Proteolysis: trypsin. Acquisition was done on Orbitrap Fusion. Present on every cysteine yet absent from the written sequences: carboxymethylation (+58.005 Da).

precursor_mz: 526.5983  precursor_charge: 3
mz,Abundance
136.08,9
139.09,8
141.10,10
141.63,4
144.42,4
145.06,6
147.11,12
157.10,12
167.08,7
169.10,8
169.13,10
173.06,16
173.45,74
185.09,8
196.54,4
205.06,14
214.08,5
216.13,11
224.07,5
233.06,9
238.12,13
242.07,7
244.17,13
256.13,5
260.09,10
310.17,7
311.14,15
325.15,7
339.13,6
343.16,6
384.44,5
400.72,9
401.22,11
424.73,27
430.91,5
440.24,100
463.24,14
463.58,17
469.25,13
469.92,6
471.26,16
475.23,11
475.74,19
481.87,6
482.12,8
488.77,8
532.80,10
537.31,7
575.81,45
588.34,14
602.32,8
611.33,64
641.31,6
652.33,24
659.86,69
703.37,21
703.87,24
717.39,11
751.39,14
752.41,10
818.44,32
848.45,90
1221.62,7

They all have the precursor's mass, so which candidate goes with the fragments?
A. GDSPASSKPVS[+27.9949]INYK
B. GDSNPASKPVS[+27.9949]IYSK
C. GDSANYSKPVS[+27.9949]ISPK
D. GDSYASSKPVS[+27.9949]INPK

Option A, GDSPASSKPVS[+27.9949]INYK. Counting the matched b and y ions gives 14 for A, 5 for B, 6 for C and 6 for D.

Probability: 90%
Matched peaks:
136.08: Imm-Y
141.10: int(PA-CO)
145.06: a2
147.11: y1
157.10: int(SP-CO)
167.08: int(SP-H2O)
169.10: int(PA)
173.06: b2
185.09: int(SP)
216.13: int(SK)
238.12: int(SPA-H2O)
242.07: b3-H2O
256.13: int(SPA)
260.09: b3
310.17: y2
339.13: b4-H2O
424.73: y7++
440.24: y12+++
469.25: y13+++
471.26: int(PASSK)
488.77: y8++
537.31: y4
575.81: y10++
602.32: y11-H2O++
611.33: y11++
652.33: y5
659.86: y12++
703.37: y13++
703.87: y13++ M+1
751.39: y6
848.45: y7